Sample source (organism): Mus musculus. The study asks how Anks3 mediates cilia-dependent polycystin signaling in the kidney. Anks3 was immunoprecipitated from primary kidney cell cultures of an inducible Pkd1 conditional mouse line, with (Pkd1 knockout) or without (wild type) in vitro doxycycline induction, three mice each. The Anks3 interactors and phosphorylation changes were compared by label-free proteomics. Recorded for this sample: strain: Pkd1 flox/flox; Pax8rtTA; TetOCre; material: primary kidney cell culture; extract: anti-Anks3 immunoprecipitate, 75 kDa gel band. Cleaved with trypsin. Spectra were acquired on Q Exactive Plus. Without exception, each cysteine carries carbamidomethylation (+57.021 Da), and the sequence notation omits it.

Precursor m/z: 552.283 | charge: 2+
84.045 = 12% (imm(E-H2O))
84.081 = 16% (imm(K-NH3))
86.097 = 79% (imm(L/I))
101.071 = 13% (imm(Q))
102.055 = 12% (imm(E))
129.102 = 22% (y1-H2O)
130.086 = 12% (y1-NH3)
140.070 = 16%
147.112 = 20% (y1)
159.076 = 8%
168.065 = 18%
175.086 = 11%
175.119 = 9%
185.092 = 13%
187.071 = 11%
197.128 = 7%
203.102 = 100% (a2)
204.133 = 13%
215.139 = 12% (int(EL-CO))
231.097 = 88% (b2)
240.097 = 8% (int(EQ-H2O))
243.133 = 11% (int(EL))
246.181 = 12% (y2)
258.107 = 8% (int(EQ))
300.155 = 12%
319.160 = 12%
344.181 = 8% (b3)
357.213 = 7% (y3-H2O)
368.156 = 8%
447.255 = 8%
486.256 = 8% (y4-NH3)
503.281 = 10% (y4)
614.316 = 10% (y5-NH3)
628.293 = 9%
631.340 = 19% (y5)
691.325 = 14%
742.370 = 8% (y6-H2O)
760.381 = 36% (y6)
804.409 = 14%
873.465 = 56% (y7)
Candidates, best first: {"TELEQQEVK": "confident, 99%"}
PTMs: none
Chemical formula: C46H78N12O19
Explained intensity: 76%
Backbone bonds with an ion: 6 of 8
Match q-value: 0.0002
Source protein: Mediator of RNA polymerase II transcription subunit 26 (Med26, Q7TN02)
Protein positions: 445-453
Protein's organism: Mus musculus
Precursor neutral mass: 1102.551 Da